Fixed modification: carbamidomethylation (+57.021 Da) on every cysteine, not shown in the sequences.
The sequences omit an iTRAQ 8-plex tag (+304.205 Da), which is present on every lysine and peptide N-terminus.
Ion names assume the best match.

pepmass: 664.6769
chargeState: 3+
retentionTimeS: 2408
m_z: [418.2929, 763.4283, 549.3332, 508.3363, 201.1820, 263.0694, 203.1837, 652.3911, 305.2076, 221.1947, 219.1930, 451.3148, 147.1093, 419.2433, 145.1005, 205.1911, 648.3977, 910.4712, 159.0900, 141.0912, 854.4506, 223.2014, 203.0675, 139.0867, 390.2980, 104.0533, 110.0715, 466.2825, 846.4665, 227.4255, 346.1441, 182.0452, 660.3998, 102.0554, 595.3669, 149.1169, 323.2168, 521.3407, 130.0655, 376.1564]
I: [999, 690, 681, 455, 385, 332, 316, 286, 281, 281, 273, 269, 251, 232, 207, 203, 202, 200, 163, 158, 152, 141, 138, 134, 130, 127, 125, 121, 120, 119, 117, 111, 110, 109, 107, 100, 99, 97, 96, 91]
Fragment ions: 451.3148 (y1), 508.3363 (y2), 595.3669 (y3), 652.3911 (y4), 854.4506 (y6), 418.2929 (b1), 549.3332 (b2), 648.3977 (b3), 763.4283 (b4), 910.4712 (b5), 846.4665 (b5-CH4SO), 390.2980 (a1), 521.3407 (a2), 263.0694 (int DM(+15.99)), 104.0533 (imm M)
ID: IMVDM(+15.99)LDSDGSGK
Certainty: 0.99
Lower-ranked matches: nothing close
Mods: oxidation on M5; Calculated monoisotopic mass: 1991.0165 Da; Bond coverage: 10 of 12; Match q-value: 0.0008; Residues whose order the peaks leave open: L6-D7, S8-D9

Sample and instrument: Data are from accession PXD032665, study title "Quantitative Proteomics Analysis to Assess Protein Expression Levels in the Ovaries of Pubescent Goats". The sample was prepared from Capra hircus. Sample details: strain: Anhui white goat; material: ovary; itraq mix: prepubertal and pubertal ovaries. Proteins were digested with trypsin. For these measurements the instrument was Q Exactive HF.